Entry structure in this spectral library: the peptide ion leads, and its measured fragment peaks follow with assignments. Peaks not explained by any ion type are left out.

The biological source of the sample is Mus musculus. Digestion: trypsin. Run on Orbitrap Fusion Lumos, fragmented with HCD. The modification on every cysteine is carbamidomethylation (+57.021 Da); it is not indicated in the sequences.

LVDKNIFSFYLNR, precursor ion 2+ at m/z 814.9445
120.080 134 imm. F
175.118 105 y(1)
185.163 253 a(2)
213.159 133 b(2)
244.128 305 int DK
328.186 105 b(3)
553.299 143 b(5)-NH3
565.310 143 y(4)
570.323 233 b(5)
651.351 131 y(10)++
683.402 118 b(6)
708.868 134 y(11)++
709.367 139 y(11)++ 13C
712.375 128 y(5)
799.409 411 y(6)
806.437 131 p-NH3++
806.936 151 p-NH3++ 13C
946.478 999 y(7)
1059.559 449 y(8)
1173.604 612 y(9)
1416.730 107 y(11)
Probability correct: 0.99

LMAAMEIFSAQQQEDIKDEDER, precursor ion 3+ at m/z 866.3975
175.119 330 y(1)
217.136 548 a(2)
245.132 442 b(2)
304.160 568 y(2)
316.168 489 b(3)
358.161 377 int EDI
791.357 431 y(6)
802.370 370 y(13)++
845.875 562 y(14)++
904.444 342 y(7)
919.416 999 y(15)++
975.965 425 y(16)++
976.459 588 b(9)-H2O
1040.484 419 y(17)++
1105.996 508 y(18)++
1177.029 391 y(20)++
Probability correct: 0.99

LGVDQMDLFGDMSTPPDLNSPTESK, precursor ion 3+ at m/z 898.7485
120.080 79 imm. F
171.112 48 b(2)
234.144 117 y(2)
244.093 52 int DQ
310.137 50 int PPD
320.124 41 int FGD
385.206 38 b(4)
513.268 42 b(5)
544.265 97 y(10)++
561.287 93 y(5)
583.789 52 y(11)-H2O++
592.794 999 y(11)++
624.296 42 int PPDLNS
644.306 54 b(6)
648.319 57 y(6)
759.340 67 b(7)
872.417 80 b(8)
875.442 59 y(8)
990.468 52 y(9)
1019.489 53 b(9)
1087.529 199 y(10)
1184.582 339 y(11)
1191.539 83 b(11)
Probability correct: 0.99

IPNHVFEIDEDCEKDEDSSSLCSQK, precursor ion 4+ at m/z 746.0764
120.080 223 imm. F
129.101 573 y(1)-H2O
147.112 244 y(1)
362.203 270 y(3)
522.235 843 y(4)
533.276 241 b(9)++
561.315 301 b(5)
635.321 430 y(5)
722.353 606 y(6)
809.395 395 y(7)
837.426 745 b(7)
894.364 216 y(15)++
894.864 265 y(15)++ 13C
896.427 260 y(8)
950.511 255 b(8)
1016.403 446 y(17)++
1043.445 255 b(17)++
1176.589 999 b(10)-H2O
Probability correct: 0.99

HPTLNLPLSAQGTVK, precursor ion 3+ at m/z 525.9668
129.101 187 y(1)-H2O
147.112 221 y(1)
235.118 348 b(2)
404.249 158 y(4)
450.762 137 y(9)++
545.282 204 b(5)-H2O
563.294 547 b(5)
603.346 127 y(6)
648.381 126 a(6)
658.367 148 b(6)-H2O
676.380 999 b(6)
690.378 640 y(7)
803.464 238 y(8)
900.515 380 y(9)
Probability correct: 0.98